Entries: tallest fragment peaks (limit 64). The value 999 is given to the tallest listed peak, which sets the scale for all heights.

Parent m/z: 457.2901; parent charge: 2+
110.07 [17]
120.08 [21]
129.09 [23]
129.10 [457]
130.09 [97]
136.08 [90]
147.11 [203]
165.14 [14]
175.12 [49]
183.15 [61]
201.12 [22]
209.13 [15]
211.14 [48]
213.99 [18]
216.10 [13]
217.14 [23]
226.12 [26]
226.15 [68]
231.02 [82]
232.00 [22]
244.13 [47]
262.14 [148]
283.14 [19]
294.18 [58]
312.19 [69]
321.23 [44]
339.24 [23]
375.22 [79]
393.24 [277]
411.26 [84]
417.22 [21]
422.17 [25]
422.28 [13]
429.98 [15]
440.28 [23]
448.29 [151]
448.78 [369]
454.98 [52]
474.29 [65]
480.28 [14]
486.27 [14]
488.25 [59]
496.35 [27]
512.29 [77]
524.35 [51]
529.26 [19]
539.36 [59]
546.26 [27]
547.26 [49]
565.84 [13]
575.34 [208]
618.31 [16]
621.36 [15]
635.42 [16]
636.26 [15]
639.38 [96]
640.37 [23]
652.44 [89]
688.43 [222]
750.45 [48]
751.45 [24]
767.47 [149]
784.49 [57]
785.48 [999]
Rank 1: KPLTVLN(+0.98)K [0.99]
Theoretical neutral mass: 912.5644 Da
Mass error: +1.3 ppm
Species: Homo sapiens
Observed mass: 912.566 Da
Peak labels:
147.11: y1
262.14: y2
375.22: y3
474.29: y4
575.34: y5
688.43: y6
785.48: y7
393.24: y7(2+)
226.15: b2
339.24: b3
440.28: b4
539.36: b5
652.44: b6
767.47: b7
129.10: y1-H2O
130.09: y1-NH3
244.13: y2-H2O
209.13: b2-NH3
321.23: b3-H2O
422.28: b4-H2O
635.42: b6-NH3
448.29: precursor-H2O(2+)
448.78: precursor-NH3(2+)
183.15: int(PL-CO)
201.12: int(TV)
211.14: int(PL)
294.18: int(PLT-H2O)
312.19: int(PLT)
411.26: int(PLTV)
524.35: int(PLTVL)
639.38: int(PLTVLN(+0.98))

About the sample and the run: Derived from Homo sapiens. Enzyme: trypsin. Fragmented by HCD.